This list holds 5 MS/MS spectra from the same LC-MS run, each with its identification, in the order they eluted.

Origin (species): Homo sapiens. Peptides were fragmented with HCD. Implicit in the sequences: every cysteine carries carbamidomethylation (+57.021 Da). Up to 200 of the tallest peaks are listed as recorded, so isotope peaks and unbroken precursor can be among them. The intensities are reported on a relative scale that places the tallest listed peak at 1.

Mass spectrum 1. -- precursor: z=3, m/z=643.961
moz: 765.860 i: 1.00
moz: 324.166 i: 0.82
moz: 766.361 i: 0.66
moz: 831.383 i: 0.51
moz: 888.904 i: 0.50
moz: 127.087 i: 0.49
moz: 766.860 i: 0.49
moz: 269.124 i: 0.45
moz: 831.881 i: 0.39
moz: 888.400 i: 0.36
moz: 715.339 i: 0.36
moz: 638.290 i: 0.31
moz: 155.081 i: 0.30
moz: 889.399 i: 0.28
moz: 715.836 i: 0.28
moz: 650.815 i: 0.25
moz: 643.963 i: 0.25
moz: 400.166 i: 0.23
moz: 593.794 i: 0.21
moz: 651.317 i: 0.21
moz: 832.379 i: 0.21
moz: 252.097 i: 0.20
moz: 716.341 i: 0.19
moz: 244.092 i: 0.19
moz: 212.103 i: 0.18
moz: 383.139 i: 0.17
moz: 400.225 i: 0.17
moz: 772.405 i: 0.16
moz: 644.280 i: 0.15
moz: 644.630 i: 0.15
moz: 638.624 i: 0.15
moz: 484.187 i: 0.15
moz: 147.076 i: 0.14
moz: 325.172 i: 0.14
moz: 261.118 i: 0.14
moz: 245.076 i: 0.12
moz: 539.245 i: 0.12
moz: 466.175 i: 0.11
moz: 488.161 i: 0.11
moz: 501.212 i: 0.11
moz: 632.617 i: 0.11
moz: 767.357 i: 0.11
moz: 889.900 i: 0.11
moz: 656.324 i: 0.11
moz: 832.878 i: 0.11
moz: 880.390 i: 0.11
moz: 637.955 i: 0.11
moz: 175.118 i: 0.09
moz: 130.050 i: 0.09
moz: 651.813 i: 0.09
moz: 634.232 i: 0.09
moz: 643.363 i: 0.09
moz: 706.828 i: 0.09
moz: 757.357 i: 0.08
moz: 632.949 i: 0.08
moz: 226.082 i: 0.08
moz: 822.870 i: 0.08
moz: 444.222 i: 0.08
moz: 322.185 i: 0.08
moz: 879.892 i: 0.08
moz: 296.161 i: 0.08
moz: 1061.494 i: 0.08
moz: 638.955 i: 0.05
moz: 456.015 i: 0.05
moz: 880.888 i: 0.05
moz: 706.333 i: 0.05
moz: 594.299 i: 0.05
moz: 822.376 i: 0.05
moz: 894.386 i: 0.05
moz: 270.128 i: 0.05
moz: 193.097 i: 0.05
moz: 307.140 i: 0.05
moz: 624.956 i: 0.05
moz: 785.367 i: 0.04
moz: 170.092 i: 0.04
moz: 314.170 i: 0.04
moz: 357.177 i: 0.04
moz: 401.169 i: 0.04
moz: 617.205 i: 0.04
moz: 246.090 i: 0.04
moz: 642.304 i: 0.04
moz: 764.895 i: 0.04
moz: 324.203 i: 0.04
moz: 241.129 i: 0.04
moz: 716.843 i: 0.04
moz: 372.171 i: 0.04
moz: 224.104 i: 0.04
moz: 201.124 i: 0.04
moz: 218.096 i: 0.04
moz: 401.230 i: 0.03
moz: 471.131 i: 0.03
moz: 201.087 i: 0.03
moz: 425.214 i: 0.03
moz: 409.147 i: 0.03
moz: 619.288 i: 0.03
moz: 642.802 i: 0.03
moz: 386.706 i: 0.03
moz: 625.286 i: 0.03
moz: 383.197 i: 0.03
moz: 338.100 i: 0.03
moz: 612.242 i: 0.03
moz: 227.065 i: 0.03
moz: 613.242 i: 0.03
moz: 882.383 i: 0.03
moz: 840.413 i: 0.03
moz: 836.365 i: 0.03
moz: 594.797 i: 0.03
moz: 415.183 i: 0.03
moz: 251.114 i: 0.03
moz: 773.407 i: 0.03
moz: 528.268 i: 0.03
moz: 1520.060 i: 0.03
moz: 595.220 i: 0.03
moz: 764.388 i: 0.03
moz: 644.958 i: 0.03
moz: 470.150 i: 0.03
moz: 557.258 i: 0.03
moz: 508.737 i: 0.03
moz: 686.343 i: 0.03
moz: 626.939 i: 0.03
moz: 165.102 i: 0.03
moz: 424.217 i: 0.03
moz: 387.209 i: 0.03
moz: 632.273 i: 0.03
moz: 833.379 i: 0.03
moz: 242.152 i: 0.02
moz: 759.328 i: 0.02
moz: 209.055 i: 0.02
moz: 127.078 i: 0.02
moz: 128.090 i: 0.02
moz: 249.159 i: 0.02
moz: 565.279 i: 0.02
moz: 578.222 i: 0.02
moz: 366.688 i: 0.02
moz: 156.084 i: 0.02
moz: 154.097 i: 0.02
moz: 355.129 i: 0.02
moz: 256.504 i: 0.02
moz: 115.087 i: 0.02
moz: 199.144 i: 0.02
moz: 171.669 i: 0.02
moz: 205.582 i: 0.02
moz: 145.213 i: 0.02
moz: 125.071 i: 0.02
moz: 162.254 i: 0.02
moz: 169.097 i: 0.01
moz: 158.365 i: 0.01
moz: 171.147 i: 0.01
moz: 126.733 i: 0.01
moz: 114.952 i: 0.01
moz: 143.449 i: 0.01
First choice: GPNMTENGLEDESRPQR - 99%
Calculated mass: 1928.8647 Da | Bonds covered: 13 of 16 | Species: Homo sapiens
Explained peaks: y1+ +R = 175.12, y5++ = 322.19, y6+ +E = 772.41, y6++ = 386.71, y7++ +D = 444.22, y8++ +E = 508.74, y9++ +L = 565.28, y10++ +G = 593.79, y11++ +N = 650.82, y12++ +E = 715.34, y13++ +T = 765.86, y14++ +M = 831.38, y15++ +N = 888.40, y16+++ +P = 624.96, b2+ +GP = 155.08, b3+ +N = 269.12, b4+ +M = 400.17, b5+ +T = 501.21, y11-NH3++ = 642.30, y12-H2O++ = 706.33, y12-NH3++ = 706.83, y14-H2O++ = 822.38, y14-NH3++ = 822.87, y15-NH3++ = 879.89, b3-H2O+ = 251.11, b3-NH3+ = 252.10, b4-NH3+ = 383.14, b5-NH3+ = 484.19, b6-H2O+ = 612.24, a2+ = 127.09, a3+ = 241.13, a4+ = 372.17, precursor-H2O+++ = 637.96, precursor-NH3+++ = 638.29, precursor+++ = 643.96, internal PN = 212.10, internal NM-CO = 218.10, internal EN-H2O = 226.08, internal ED-H2O = 227.07, internal EN = 244.09, internal ED = 245.08, internal NM = 246.09, internal GLED = 415.18, a2+ isotope = 128.09, b2+ isotope = 156.08, b3+ isotope = 270.13, y6++ isotope = 387.21, b4+ isotope = 401.17, y10++ isotope = 594.30, y10++ 2nd isotope = 594.80, y16+++ isotope = 625.29, precursor-NH3+++ isotope = 638.62, precursor-NH3+++ 2nd isotope = 638.96, y11-NH3++ isotope = 642.80, y11++ isotope = 651.32, y11++ 2nd isotope = 651.81, y12++ isotope = 715.84, y12++ 2nd isotope = 716.34, y12++ 3rd isotope = 716.84, y13++ isotope = 766.36, y13++ 2nd isotope = 766.86, y13++ 3rd isotope = 767.36, y6+ isotope = 773.41, y14++ isotope = 831.88, y14++ 2nd isotope = 832.38, y14++ 3rd isotope = 832.88, y15-NH3++ isotope = 880.39, y15-NH3++ 2nd isotope = 880.89, y15++ isotope = 888.90, y15++ 2nd isotope = 889.40, y15++ 3rd isotope = 889.90

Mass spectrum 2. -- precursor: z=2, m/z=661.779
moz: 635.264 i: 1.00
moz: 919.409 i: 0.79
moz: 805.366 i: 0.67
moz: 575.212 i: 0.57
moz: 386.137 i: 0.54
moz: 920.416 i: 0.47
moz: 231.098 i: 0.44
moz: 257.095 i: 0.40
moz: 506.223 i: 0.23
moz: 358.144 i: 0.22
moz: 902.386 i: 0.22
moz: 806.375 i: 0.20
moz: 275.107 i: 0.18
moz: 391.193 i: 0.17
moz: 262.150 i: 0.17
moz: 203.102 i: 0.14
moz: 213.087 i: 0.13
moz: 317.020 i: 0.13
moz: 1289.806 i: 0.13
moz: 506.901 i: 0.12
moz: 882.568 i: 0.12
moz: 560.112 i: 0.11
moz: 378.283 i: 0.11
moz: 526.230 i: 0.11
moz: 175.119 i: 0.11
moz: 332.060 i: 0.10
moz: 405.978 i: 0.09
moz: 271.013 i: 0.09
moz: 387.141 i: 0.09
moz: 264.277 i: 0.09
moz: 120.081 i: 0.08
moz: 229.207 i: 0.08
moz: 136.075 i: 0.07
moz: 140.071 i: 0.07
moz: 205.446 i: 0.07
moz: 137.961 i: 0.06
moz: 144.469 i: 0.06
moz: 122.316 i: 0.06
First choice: (+42.01)-MTENGLEDESR - 99%
Calculated mass: 1321.5456 Da | Bonds covered: 9 of 10 | Species: Homo sapiens
Explained peaks: y1+ +R = 175.12, y2+ +S = 262.15, y3+ +E = 391.19, y4+ +D = 506.22, y5+ +E = 635.26, y7+ +GL = 805.37, y8+ +N = 919.41, b2+ +(+42.01)-MT = 275.11, b5+ +ENG = 575.21, y8-NH3+ = 902.39, b2-H2O+ = 257.10, b3-H2O+ = 386.14, internal TE-CO = 203.10, internal TE-H2O = 213.09, internal TE = 231.10, b3-H2O+ isotope = 387.14, y7+ isotope = 806.38, y8+ isotope = 920.42

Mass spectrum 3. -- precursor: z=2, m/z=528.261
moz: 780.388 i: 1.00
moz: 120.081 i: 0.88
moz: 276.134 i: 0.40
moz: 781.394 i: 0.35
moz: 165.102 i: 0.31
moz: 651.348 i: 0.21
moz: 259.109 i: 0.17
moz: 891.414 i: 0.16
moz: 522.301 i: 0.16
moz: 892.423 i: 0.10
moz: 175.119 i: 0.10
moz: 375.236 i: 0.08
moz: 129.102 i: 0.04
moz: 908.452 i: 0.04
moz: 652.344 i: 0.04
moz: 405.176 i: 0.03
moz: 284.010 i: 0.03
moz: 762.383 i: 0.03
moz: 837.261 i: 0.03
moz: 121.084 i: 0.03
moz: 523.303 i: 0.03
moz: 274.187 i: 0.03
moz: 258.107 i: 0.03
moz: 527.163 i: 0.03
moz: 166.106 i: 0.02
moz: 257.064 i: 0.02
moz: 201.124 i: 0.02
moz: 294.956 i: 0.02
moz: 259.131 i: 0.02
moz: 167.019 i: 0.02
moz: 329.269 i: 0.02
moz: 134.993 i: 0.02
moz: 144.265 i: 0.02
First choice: FQEEFTVR - 99%
Calculated mass: 1054.5084 Da | Bonds covered: 7 of 7 | Species: Homo sapiens
Explained peaks: y1+ +R = 175.12, y2+ +V = 274.19, y3+ +T = 375.24, y4+ +F = 522.30, y5+ +E = 651.35, y6+ +E = 780.39, y7+ +Q = 908.45, b2+ +FQ = 276.13, b3+ +E = 405.18, y6-H2O+ = 762.38, y7-NH3+ = 891.41, b2-NH3+ = 259.11, internal TV = 201.12, internal QE = 258.11, immonium F = 120.08, immonium F isotope = 121.08, y4+ isotope = 523.30, y6+ isotope = 781.39, y7-NH3+ isotope = 892.42

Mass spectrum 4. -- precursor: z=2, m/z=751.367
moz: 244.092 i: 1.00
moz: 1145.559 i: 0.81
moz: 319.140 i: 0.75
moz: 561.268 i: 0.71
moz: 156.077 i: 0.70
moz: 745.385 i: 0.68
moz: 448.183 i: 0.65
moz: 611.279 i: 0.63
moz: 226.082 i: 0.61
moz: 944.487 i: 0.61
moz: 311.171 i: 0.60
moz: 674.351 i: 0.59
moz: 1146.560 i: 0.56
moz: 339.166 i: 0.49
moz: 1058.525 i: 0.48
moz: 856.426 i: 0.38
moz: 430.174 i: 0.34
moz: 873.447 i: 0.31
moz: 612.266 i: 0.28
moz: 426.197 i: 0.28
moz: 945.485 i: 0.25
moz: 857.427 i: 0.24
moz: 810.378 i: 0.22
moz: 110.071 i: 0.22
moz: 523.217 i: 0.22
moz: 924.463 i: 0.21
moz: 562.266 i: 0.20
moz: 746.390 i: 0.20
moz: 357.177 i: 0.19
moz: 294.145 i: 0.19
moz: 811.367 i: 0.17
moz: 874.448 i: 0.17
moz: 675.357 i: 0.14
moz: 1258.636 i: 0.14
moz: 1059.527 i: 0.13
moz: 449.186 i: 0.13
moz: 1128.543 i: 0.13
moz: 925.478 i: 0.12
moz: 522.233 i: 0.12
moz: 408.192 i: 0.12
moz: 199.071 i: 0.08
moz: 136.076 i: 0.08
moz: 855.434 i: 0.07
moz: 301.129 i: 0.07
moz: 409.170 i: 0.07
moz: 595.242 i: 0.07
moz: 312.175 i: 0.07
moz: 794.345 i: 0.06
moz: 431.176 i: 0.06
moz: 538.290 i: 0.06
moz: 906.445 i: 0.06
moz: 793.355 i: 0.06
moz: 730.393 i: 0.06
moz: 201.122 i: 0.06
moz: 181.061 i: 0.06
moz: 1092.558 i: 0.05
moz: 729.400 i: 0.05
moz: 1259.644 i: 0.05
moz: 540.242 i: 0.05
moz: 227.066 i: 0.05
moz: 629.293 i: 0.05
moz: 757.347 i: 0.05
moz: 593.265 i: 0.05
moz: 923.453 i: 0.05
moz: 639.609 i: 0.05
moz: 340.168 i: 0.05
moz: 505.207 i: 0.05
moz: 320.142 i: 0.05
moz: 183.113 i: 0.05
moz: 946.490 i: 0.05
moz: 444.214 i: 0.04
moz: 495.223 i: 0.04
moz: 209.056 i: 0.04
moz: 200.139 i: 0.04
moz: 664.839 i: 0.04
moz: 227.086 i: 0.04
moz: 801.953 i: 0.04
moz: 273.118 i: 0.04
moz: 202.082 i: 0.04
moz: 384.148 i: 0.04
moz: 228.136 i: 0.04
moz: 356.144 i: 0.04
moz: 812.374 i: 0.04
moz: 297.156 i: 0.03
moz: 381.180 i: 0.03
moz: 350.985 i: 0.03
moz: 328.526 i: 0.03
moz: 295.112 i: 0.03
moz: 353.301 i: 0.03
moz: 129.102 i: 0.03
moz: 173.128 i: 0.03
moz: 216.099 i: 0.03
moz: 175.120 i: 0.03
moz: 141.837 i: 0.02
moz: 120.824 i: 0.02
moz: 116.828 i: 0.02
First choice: ENISNAQALLEYH - 99%
Calculated mass: 1500.7209 Da | Bonds covered: 11 of 12 | Species: Homo sapiens
Explained peaks: y1+ +H = 156.08, y2+ +Y = 319.14, y3+ +E = 448.18, y4+ +L = 561.27, y5+ +L = 674.35, y6+ +A = 745.39, y7+ +Q = 873.45, y8+ +A = 944.49, y9+ +N = 1058.53, y10+ +S = 1145.56, y11+ +I = 1258.64, b2+ +EN = 244.09, b3+ +I = 357.18, b6+ +SNA = 629.29, b7+ +Q = 757.35, y2-H2O+ = 301.13, y3-H2O+ = 430.17, y7-H2O+ = 855.43, y7-NH3+ = 856.43, y10-NH3+ = 1128.54, b2-H2O+ = 226.08, b2-NH3+ = 227.07, b3-H2O+ = 339.17, b4-H2O+ = 426.20, b5-H2O+ = 540.24, b6-H2O+ = 611.28, b6-NH3+ = 612.27, b8-H2O+ = 810.38, b9-H2O+ = 923.45, a2+ = 216.10, internal IS-CO = 173.13, internal IS-H2O = 183.11, internal NI-CO = 200.14, internal IS = 201.12, internal SN = 202.08, internal NI = 228.14, internal SNA = 273.12, immonium H = 110.07, immonium Y = 136.08, b2-H2O+ isotope = 227.09, y2+ isotope = 320.14, b3-H2O+ isotope = 340.17, y3-H2O+ isotope = 431.18, y3+ isotope = 449.19, y4+ isotope = 562.27, y5+ isotope = 675.36, y6+ isotope = 746.39, y7-NH3+ isotope = 857.43, y7+ isotope = 874.45, y8+ isotope = 945.49, y8+ 2nd isotope = 946.49, y9+ isotope = 1059.53, y10+ isotope = 1146.56, y11+ isotope = 1259.64

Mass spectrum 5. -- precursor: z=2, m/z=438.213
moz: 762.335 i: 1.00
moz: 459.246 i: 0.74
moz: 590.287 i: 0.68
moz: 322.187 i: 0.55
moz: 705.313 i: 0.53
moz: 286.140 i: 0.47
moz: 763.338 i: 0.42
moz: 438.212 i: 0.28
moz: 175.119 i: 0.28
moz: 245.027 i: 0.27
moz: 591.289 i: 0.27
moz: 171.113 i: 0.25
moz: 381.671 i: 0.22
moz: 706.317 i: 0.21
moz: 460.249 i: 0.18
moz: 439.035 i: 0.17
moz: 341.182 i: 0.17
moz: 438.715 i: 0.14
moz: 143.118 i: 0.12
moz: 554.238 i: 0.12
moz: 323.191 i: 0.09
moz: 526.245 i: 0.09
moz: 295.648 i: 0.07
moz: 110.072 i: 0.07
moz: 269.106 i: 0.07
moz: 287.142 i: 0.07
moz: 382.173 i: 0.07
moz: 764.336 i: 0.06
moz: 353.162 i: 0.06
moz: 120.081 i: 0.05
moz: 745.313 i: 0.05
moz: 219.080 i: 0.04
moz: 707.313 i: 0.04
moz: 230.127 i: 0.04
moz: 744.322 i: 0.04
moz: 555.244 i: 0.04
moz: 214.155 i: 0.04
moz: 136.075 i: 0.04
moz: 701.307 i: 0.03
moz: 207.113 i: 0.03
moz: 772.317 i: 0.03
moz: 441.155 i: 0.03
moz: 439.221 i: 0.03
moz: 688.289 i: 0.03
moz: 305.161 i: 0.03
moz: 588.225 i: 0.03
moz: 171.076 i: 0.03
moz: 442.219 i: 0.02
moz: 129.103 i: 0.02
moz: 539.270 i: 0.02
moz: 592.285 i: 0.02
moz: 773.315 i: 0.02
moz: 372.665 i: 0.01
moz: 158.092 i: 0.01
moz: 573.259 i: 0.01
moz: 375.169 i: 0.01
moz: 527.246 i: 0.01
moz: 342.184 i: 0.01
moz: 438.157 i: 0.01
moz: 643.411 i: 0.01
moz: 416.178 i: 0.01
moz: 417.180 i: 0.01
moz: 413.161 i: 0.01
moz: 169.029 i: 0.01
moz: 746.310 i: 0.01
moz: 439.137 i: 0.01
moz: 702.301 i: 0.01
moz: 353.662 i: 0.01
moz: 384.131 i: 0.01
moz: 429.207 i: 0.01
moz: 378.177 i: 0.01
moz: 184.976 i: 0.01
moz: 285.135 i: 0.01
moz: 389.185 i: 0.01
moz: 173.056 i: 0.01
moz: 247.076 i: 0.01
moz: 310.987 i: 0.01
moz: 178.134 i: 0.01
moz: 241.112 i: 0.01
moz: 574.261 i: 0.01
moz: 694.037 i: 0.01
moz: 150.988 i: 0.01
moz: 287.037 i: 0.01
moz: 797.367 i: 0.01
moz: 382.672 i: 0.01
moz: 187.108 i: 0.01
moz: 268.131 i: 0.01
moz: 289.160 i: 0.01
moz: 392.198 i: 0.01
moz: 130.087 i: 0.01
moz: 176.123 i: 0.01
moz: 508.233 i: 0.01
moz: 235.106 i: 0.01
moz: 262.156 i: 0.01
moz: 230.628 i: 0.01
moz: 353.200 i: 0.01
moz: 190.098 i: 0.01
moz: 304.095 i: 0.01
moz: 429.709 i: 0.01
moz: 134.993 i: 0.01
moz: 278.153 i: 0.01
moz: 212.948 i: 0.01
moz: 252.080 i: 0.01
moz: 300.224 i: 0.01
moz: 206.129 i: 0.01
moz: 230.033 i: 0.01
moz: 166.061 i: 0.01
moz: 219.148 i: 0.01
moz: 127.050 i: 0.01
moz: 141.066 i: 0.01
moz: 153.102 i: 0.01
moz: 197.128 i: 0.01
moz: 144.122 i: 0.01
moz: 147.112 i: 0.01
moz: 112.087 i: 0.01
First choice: LGDMHFR - 99%
Calculated mass: 874.4120 Da | Bonds covered: 6 of 6 | Species: Homo sapiens
Explained peaks: y1+ +R = 175.12, y2+ +F = 322.19, y3+ +H = 459.25, y4+ +M = 590.29, y4++ = 295.65, y5+ +D = 705.31, y5++ = 353.16, y6+ +G = 762.34, y6++ = 381.67, b2+ +LG = 171.11, b3+ +D = 286.14, b5+ +MH = 554.24, b6+ +F = 701.31, y1-NH3+ = 158.09, y2-NH3+ = 305.16, y3-NH3+ = 442.22, y4-NH3+ = 573.26, y5-NH3+ = 688.29, y6-H2O+ = 744.32, y6-NH3+ = 745.31, y6-H2O++ = 372.67, b2-H2O+ = 153.10, b3-H2O+ = 268.13, a2+ = 143.12, a5+ = 526.25, precursor-H2O++ = 429.21, precursor++ = 438.21, internal GD = 173.06, internal DM-CO = 219.08, internal MH-CO = 241.11, internal DM = 247.08, internal MH = 269.11, internal HF = 285.14, internal GDM = 304.10, internal DMH = 384.13, internal MHF = 416.18, internal GDMH = 441.16, immonium H = 110.07, immonium R-NH3 = 112.09, immonium F = 120.08, a2+ isotope = 144.12, y1+ isotope = 176.12, b3+ isotope = 287.14, y2+ isotope = 323.19, y5++ isotope = 353.66, y6++ isotope = 382.17, y6++ 2nd isotope = 382.67, precursor-H2O++ isotope = 429.71, precursor++ isotope = 438.72, precursor++ 2nd isotope = 439.22, y3+ isotope = 460.25, a5+ isotope = 527.25, b5+ isotope = 555.24, y4-NH3+ isotope = 574.26, y4+ isotope = 591.29, y5+ isotope = 706.32, y6-NH3+ isotope = 746.31, y6+ isotope = 763.34, y6+ 2nd isotope = 764.34